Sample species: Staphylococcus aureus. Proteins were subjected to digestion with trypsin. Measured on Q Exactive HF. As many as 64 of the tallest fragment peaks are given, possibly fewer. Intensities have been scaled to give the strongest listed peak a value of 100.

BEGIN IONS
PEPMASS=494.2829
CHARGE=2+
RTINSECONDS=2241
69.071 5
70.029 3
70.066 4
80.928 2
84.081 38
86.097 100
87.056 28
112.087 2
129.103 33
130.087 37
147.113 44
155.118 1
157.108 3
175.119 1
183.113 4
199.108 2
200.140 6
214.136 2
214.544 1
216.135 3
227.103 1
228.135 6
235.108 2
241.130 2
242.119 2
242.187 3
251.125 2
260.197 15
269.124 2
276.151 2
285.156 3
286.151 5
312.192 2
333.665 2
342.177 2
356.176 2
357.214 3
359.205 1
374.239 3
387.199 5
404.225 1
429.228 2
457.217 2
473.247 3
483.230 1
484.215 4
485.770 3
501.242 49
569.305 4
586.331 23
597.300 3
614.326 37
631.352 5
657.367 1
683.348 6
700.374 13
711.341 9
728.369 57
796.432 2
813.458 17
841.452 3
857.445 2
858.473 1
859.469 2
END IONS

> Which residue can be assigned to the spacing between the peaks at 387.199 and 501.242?
The gap amounts to 114.043; the matching residue is asparagine (N) at residue mass 114.043.

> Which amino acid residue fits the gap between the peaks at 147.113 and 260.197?
Observed 113.084, residue mass 113.084, matched to leucine or isoleucine (L/I).

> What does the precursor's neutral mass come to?
Taking the proton mass 1.00728 off the m/z and then multiplying by 2 gives 986.551 Da.

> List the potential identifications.
RETNLNIK (confidence 99%)

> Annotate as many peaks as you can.
84.081 (imm. K-NH3), 86.097 (imm. L/I), 87.056 (imm. N), 112.087 (imm. R-NH3), 129.103 (y1-H2O), 130.087 (y1-NH3), 147.113 (y1), 200.140 (internal NL-CO), 228.135 (internal NL), 242.119 (b4-H2O++), 242.187 (y2-H2O), 251.125 (b4++), 260.197 (y2), 269.124 (b2-NH3), 286.151 (b2), 342.177 (internal NLN), 356.176 (b6-NH3++), 357.214 (y3-NH3), 359.205 (a3), 374.239 (y3), 387.199 (b3), 473.247 (a4), 483.230 (b4-H2O), 484.215 (b4-NH3), 485.770 (prec-NH3++), 501.242 (b4), 586.331 (a5), 597.300 (b5-NH3), 614.326 (b5), 700.374 (a6), 711.341 (b6-NH3), 728.369 (b6), 813.458 (a7), 841.452 (b7)

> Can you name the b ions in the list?
b2, b3, b4, b5, b6 and b7.

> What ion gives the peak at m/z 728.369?
Assignment for m/z 728.369: b6, i.e. the first 6 residues (RETNLN), charge 1+.